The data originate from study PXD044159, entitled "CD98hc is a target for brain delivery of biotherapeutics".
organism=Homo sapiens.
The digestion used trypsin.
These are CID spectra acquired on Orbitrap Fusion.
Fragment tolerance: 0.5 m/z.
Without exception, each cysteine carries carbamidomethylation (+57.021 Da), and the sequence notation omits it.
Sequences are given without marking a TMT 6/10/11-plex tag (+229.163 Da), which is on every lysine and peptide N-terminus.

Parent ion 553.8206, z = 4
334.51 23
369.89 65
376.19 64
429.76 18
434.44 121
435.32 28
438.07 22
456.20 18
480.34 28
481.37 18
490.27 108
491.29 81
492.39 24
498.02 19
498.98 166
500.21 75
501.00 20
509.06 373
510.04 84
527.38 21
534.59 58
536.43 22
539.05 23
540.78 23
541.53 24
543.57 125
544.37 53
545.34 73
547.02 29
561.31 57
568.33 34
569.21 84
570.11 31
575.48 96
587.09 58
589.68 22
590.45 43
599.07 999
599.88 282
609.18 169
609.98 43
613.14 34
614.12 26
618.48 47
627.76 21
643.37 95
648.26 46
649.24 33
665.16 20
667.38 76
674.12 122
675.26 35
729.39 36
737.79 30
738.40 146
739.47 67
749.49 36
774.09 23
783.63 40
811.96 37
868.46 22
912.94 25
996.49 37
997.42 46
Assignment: LPQVAEEISGPLTSANK (confident)
Modifications: only the fixed ones
Monoisotopic mass: 2211.2516 Da
Precursor mass error: +0.7 ppm
Intensity explained: 52%
Bonds covered: 11 of 16
From protein: Flotillin-1 (FLOT1, O75955)
Species: Homo sapiens
Neutral mass: 2211.253 Da
Order not fixed by the main ion series: L1-Q3, I8-S9, G10-L12
Peak identities: 376.19 (y1 +K), 490.27 (y2 +N), 561.31 (y3 +A), 648.26 (y4 +S), 749.49 (y5 +T), 509.06 (y8(2+) +GPL), 609.18 (y10(2+) +IS), 568.33 (b3 +LPQ), 667.38 (b4 +V), 738.40 (b5 +A), 434.44 (b6(2+) +E), 996.49 (b7 +E), 498.98 (b7(2+)), 599.07 (b9(2+) +IS), 739.47 (b5 M+1)